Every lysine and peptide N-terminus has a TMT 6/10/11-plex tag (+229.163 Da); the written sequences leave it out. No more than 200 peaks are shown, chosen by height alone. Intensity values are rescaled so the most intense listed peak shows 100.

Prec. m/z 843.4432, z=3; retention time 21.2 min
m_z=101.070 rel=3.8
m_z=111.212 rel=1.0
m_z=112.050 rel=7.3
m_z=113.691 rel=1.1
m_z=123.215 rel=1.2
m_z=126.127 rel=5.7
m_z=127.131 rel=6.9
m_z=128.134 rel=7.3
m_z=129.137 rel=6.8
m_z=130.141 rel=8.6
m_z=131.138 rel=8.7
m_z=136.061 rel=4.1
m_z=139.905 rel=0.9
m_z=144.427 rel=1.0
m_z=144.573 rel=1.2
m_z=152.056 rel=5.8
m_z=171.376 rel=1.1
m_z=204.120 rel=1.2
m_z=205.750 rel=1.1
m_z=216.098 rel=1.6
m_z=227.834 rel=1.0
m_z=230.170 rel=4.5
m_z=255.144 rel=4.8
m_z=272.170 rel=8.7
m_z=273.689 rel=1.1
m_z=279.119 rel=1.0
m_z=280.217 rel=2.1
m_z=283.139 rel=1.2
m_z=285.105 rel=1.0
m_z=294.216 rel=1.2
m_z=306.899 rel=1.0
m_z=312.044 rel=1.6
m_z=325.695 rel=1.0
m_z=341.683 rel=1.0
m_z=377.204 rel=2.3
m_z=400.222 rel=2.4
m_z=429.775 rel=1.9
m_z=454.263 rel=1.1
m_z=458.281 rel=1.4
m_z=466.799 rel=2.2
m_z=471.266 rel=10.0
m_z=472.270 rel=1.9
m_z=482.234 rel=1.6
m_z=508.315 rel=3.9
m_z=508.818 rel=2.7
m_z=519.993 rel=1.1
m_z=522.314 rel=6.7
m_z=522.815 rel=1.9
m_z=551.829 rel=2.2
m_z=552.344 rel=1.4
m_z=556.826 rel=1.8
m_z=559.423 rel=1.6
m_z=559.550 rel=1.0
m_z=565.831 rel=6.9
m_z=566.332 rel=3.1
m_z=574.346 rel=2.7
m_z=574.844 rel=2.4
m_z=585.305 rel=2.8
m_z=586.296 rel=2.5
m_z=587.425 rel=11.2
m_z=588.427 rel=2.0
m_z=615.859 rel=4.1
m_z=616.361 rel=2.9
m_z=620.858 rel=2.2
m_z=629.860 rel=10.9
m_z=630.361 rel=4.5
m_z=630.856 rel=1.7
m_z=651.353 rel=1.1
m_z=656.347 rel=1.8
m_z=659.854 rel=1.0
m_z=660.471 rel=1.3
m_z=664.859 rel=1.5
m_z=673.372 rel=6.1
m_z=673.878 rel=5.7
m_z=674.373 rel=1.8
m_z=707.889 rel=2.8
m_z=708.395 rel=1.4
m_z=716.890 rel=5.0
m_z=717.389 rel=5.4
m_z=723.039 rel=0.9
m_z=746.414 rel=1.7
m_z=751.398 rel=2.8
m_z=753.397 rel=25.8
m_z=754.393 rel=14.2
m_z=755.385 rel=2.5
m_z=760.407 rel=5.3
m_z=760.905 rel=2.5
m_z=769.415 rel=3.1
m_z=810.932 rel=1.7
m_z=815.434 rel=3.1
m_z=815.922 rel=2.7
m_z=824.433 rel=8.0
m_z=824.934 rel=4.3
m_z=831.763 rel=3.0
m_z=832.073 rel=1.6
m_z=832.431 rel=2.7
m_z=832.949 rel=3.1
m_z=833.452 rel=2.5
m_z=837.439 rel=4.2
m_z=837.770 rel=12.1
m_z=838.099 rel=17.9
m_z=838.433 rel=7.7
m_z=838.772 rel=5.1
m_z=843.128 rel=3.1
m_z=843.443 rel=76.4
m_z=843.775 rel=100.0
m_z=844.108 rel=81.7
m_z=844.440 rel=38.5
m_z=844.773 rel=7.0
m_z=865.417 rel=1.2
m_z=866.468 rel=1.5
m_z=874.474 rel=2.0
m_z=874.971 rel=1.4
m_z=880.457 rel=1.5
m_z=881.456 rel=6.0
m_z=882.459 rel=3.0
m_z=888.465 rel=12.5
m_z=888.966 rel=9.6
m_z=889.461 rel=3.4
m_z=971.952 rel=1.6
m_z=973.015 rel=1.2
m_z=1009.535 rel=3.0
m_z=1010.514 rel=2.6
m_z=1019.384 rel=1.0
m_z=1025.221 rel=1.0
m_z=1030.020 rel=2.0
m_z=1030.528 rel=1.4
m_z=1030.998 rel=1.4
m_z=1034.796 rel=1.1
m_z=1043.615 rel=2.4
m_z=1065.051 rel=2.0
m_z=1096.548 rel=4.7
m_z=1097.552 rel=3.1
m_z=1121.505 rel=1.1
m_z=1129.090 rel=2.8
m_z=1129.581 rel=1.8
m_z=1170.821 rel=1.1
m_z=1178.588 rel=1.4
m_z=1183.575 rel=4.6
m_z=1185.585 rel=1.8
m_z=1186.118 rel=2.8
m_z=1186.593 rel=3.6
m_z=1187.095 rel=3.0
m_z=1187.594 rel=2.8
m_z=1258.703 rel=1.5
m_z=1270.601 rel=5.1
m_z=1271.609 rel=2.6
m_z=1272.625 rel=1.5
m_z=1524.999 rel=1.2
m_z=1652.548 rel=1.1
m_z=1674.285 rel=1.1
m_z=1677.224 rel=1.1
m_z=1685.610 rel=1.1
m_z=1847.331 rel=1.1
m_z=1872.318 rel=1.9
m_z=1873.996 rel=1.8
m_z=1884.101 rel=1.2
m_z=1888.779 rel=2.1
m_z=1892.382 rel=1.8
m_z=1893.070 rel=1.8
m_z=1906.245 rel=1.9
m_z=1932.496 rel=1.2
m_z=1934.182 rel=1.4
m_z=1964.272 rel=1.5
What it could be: {"KPSSGQSQSSSQQPANAQPR": "probable, 90%"}
Modified residues: only the fixed ones; Monoisotopic mass: 2527.3145 Da; Precursor error: -2.6 ppm; Share of listed intensity explained: 79%; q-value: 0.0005
Assigned peaks:
m/z 272.170: y2
m/z 400.222: y3
m/z 471.266: y4
m/z 585.305: y5
m/z 656.347: y6
m/z 753.397: y7
m/z 377.204: y7 2+
m/z 881.456: y8
m/z 1096.548: y10
m/z 1183.575: y11
m/z 1270.601: y12
m/z 587.425: b1
m/z 294.216: b1 2+
m/z 429.775: b4 2+
m/z 458.281: b5 2+
m/z 1043.615: b6
m/z 522.314: b6 2+
m/z 565.831: b7 2+
m/z 1258.703: b8
m/z 629.860: b8 2+
m/z 673.372: b9 2+
m/z 716.890: b10 2+
m/z 760.407: b11 2+
m/z 824.433: b12 2+
m/z 888.465: b13 2+
m/z 1065.051: b17 2+
m/z 1129.090: b18 2+
m/z 255.144: y2-NH3
m/z 556.826: b7-H2O 2+
m/z 620.858: b8-H2O 2+
m/z 664.859: b9-NH3 2+
m/z 707.889: b10-H2O 2+
m/z 751.398: b11-H2O 2+
m/z 815.434: b12-H2O 2+
m/z 815.922: b12-NH3 2+
m/z 559.423: a1
m/z 837.439: precursor-H2O 3+
m/z 837.770: precursor-NH3 3+
m/z 843.443: precursor 3+
m/z 216.098: QS internal
m/z 283.139: PAN internal
m/z 482.234: PANAQ internal
m/z 101.070: imm(Q)
m/z 230.170: tag ion
m/z 126.127: reporter ion
m/z 127.131: reporter ion
m/z 128.134: reporter ion
m/z 129.137: reporter ion
m/z 130.141: reporter ion
m/z 131.138: reporter ion
m/z 472.270: y4 M+1
m/z 522.815: b6 2+ M+1
m/z 566.332: b7 2+ M+1
m/z 588.427: b1 M+1
m/z 630.361: b8 2+ M+1
m/z 673.878: b9 2+ M+1
m/z 708.395: b10-H2O 2+ M+1
m/z 717.389: b10 2+ M+1
m/z 754.393: y7 M+1
m/z 760.905: b11 2+ M+1
m/z 824.934: b12 2+ M+1
m/z 838.099: precursor-NH3 3+ M+1
m/z 838.433: precursor-NH3 3+ M+2
m/z 838.772: precursor-NH3 3+ M+3
m/z 843.775: precursor 3+ M+1
m/z 844.108: precursor 3+ M+2
m/z 844.440: precursor 3+ M+3
m/z 882.459: y8 M+1
m/z 888.966: b13 2+ M+1
m/z 889.461: b13 2+ M+2
m/z 1097.552: y10 M+1
m/z 1271.609: y12 M+1

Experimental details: Enzyme: trypsin. The fragmentation method was HCD.